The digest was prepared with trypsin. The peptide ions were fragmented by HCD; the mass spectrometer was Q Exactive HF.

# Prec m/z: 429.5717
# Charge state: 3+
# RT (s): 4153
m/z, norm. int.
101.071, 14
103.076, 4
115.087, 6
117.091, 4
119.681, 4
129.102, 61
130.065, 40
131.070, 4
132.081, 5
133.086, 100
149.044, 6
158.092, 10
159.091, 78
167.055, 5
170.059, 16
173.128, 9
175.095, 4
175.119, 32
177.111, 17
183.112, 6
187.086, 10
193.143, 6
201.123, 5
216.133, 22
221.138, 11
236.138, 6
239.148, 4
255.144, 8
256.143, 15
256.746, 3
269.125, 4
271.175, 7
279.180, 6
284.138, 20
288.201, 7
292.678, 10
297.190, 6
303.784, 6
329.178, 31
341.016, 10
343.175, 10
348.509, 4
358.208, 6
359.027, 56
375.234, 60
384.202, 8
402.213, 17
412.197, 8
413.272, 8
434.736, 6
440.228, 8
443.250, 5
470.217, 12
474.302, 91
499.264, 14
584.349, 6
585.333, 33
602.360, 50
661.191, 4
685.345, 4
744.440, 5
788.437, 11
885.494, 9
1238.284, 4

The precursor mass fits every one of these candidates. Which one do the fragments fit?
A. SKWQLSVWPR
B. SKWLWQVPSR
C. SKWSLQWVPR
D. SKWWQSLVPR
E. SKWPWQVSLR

Which one? E, SKWPWQVSLR.

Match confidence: 99%
Fragment assignments:
| m/z | ion |
|---|---|
| 101.071 | Imm-Q |
| 158.092 | y(1)-17 |
| 159.091 | Imm-W |
| 173.128 | internal-SL-28 |
| 175.119 | y(1) |
| 183.112 | internal-SL-18 |
| 201.123 | internal-SL |
| 216.133 | b(2) |
| 256.143 | internal-WP-28 |
| 271.175 | y(2)-17 |
| 284.138 | internal-WP |
| 288.201 | y(2) |
| 292.678 | y(5)-18(2+) |
| 343.175 | b(5)(2+) |
| 358.208 | y(3)-17 |
| 375.234 | y(3) |
| 384.202 | b(3)-18 |
| 402.213 | b(3) |
| 412.197 | internal-PWQ |
| 434.736 | y(7)-17(2+) |
| 443.250 | y(7)(2+) |
| 470.217 | internal-WPW |
| 474.302 | y(4) |
| 499.264 | b(4) |
| 584.349 | y(5)-18 |
| 585.333 | y(5)-17 |
| 602.360 | y(5) |
| 685.345 | b(5) |
| 788.437 | y(6) |
| 885.494 | y(7) |